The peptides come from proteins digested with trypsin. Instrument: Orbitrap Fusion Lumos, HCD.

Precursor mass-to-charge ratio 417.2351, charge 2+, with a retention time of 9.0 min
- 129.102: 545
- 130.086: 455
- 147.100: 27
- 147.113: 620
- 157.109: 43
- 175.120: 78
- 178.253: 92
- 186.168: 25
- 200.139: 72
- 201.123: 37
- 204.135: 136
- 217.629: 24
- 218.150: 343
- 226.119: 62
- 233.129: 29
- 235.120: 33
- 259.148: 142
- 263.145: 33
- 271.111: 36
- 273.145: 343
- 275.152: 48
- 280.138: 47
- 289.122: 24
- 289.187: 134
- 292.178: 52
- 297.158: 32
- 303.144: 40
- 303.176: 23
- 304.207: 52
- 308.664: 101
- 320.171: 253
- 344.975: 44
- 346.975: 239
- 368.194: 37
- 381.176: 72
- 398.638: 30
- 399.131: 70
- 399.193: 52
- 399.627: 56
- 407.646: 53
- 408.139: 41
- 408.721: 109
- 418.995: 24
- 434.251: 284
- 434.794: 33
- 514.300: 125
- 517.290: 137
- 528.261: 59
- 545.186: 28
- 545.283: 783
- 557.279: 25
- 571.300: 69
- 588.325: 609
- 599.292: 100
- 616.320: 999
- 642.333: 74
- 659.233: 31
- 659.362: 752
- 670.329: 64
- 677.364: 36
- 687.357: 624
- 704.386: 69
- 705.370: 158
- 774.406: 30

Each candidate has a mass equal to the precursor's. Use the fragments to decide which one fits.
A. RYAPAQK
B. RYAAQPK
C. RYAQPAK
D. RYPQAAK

D, which is RYPQAAK. Count the b and y ions that match: 5 for A, 5 for B, 8 for C and 11 for D.

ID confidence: 99%
Explained peaks:
- b5, 616.320
- b4, 545.283
- a6, 659.362
- b6, 687.357
- y1, 147.113
- a5, 588.325
- y1-H2O, 129.102
- y1-NH3, 130.086
- b4²⁺, 273.145
- y2, 218.150
- b2, 320.171
- a4, 517.290
- y3, 289.187
- y5, 514.300
- prec-NH3²⁺, 408.721
- b5²⁺, 308.664
- b5-NH3, 599.292
- y2-H2O, 200.139
- b6-NH3, 670.329
- internal-PQ, 226.119
- b4-NH3, 528.261
- a2, 292.178
- b2-NH3, 303.144
- y2-NH3, 201.123
- internal-PQAA, 368.194
- y6, 677.364
- internal-PQA, 297.158